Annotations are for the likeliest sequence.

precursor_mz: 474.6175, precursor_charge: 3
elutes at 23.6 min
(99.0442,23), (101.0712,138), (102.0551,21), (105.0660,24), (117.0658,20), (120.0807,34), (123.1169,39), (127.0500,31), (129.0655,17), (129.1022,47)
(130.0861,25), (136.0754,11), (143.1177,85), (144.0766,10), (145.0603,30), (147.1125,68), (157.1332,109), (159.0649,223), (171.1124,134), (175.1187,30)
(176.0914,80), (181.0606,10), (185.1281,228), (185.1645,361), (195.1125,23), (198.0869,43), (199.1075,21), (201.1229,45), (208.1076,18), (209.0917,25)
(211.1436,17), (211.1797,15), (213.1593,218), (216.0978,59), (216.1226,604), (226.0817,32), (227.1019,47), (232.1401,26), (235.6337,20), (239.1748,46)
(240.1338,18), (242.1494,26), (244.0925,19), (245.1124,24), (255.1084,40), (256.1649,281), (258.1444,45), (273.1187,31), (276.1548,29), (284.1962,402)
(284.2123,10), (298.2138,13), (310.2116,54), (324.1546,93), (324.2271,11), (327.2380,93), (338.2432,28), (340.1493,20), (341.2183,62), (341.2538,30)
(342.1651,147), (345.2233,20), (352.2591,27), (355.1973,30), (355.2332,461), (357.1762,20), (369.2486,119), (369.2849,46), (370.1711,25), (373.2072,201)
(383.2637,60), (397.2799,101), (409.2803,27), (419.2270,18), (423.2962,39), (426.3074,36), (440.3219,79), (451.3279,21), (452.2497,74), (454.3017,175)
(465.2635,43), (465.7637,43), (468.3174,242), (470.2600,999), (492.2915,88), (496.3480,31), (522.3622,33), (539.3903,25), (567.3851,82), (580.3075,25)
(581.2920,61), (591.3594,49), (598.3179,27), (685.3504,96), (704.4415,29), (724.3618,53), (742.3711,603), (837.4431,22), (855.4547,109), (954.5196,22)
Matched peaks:
147.1125: y1+ +K
276.1548: y2+ +E
373.2072: y3+ +P
470.2600: y4+ +P
235.6337: y4++
598.3179: y5+ +Q
685.3504: y6+ +S
742.3711: y7+ +G
855.4547: y8+ +I
954.5196: y9+ +V
213.1593: b2+ +IV
284.1962: b3+ +A
397.2799: b4+ +L
468.3174: b5+ +A
567.3851: b6+ +V
129.1022: y1-H2O+
130.0861: y1-NH3+
258.1444: y2-H2O+
355.1973: y3-H2O+
452.2497: y4-H2O+
580.3075: y5-H2O+
581.2920: y5-NH3+
724.3618: y7-H2O+
837.4431: y8-H2O+
419.2270: y8-H2O++
185.1645: a2+
369.2849: a4+
440.3219: a5+
539.3903: a6+
117.0658: internal GS-CO
127.0500: internal GS-H2O
143.1177: internal VA-CO
145.0603: internal GS
157.1332: internal AL-CO
171.1124: internal VA
185.1281: internal AL
195.1125: internal PP
198.0869: internal SQ-H2O
199.1075: internal PE-CO
209.0917: internal PE-H2O
216.0978: internal SQ
227.1019: internal PE
255.1084: internal GSQ-H2O
256.1649: internal ALA
273.1187: internal GSQ
324.1546: internal PPE
341.2183: internal AVIG
355.2332: internal VALA
370.1711: internal GSQP
101.0712: imm. Q
102.0551: imm. E
Leading candidate: IVALAVIGSQPPEK
Chance of being right: 0.99
PTMs: none; Calculated mass: 1420.8290 Da; Explained intensity: 70%; Backbone bonds with an ion: 12 of 13; Source protein: M18 family aminopeptidase (Cthe_0726, A3DDD2); Location: 116-129; Species: Acetivibrio thermocellus; Stretches of unproven order: I1-V2

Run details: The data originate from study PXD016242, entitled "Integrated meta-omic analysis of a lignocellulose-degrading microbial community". Conditions of this sample: organism: SEM1b microbial consortium (Ruminiclostridium thermocellum, Coprothermobacter proteolyticus, Methanothermobacter thermautotrophicus and others); material: cells from culture; medium: spruce cellulose medium; time: 18 h. Proteolytic enzyme: trypsin. Instrument: Q Exactive (fragmentation by HCD).